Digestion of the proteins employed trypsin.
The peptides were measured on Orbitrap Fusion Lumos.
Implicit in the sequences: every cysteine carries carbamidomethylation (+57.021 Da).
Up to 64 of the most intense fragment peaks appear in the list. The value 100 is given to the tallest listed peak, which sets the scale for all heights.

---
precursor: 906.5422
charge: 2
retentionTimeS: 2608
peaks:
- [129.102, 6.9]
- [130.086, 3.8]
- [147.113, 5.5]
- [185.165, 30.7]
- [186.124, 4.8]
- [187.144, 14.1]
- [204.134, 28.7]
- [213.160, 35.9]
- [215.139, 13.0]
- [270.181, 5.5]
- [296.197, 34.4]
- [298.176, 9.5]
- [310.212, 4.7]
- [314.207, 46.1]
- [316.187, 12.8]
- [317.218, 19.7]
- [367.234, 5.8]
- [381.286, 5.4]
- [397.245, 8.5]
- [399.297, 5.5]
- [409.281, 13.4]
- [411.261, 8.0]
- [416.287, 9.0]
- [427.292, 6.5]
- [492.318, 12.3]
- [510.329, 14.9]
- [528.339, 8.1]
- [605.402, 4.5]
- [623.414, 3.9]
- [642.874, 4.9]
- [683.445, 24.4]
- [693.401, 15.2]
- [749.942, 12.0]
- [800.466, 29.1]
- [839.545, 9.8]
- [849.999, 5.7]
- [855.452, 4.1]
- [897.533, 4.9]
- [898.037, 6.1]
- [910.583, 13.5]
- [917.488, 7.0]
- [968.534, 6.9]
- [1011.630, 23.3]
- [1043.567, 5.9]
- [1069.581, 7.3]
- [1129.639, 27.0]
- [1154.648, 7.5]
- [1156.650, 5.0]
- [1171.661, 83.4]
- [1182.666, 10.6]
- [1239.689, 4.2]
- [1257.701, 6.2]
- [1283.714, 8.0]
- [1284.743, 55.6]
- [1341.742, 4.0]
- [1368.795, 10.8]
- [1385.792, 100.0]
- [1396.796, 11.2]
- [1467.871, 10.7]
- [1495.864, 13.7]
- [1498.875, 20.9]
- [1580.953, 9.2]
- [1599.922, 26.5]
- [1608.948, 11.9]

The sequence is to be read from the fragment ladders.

Precursor m/z = 906.5422, charge = 2+, neutral mass = 1811.070 Da.

y ladder from the C-terminus, baseline water + proton = 19.018:
y1 147.113: +128.095 = K
y2 204.134: +57.021 = G
y3 317.218: +113.084 = L/I
y4 416.287: +99.069 = V
y(n) 683.445: +267.158 = a gap (residues unknown)
y(n) 839.545: +156.100 = R
y(n) 910.583: +71.038 = A
y(n) 1011.630: +101.047 = T
y(n) 1171.661: +160.031 = C(+57.02)
y(n) 1284.743: +113.082 = L/I
y(n) 1385.792: +101.049 = T
y(n) 1498.875: +113.083 = L/I
y(n) 1599.922: +101.047 = T
Difference between MH+ and the last y ion: 212.16 = a gap (could be L/I + V, in either order)

b ladder, starting at 1.007 for a proton, read from the N-terminus:
b2 213.160: +212.153 = a gap (could be L/I + V, in either order)
b3 314.207: +101.047 = T
b4 427.292: +113.085 = L/I
b5 528.339: +101.047 = T
b(n) 1129.639: +601.300 = a gap (residues unknown)
b(n) 1283.714: +154.075 = a gap (could be G + P, in either order)
b(n) 1396.796: +113.082 = L/I
b(n) 1495.864: +99.068 = V
b(n) 1608.948: +113.084 = L/I
MH+ less water exceeds the last b ion by 185.12, corresponding to a gap (could be G + K, in either order)

These steps get as far as {212.153}TLTLCTAR{154.075}LVLGK, leaving the gaps open. Any L could be I.

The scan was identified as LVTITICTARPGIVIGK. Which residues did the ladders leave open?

LV accounts for the 212.153 gap (calc. 212.152).
PG accounts for the 154.075 gap (calc. 154.074).
Its calculated mass is 1811.070 Da, and the precursor gives 1811.070.

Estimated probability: 0.99
Assignments: y1-H2O (129.102), y1-NH3 (130.086), y1 (147.113), a2 (185.165), y2-H2O (186.124), int TI-CO (187.144), y2 (204.134), b2 (213.160), int TI (215.139), int GIV (270.181), b3-H2O (296.197), int TIT-H2O (298.176), b3 (314.207), int TIT (316.187), y3 (317.218), int PGIV (367.234), a4 (399.297), b4-H2O (409.281), y4 (416.287), b4 (427.292), b5-H2O (510.329), b5 (528.339), b6-H2O (623.414), y12++ (642.874), y7 (683.445), y13++ (693.401), y14++ (749.942), y15++ (800.466), y8 (839.545), y16++ (849.999), precursor-H2O++ (897.533), precursor-NH3++ (898.037), y9 (910.583), y10 (1011.630), b10 (1129.639), y11 (1171.661), b12 (1283.714), y12 (1284.743), a13 (1368.795), y13 (1385.792), b13 (1396.796), a14 (1467.871), b14 (1495.864), y14 (1498.875), a15 (1580.953), y15 (1599.922), b15 (1608.948)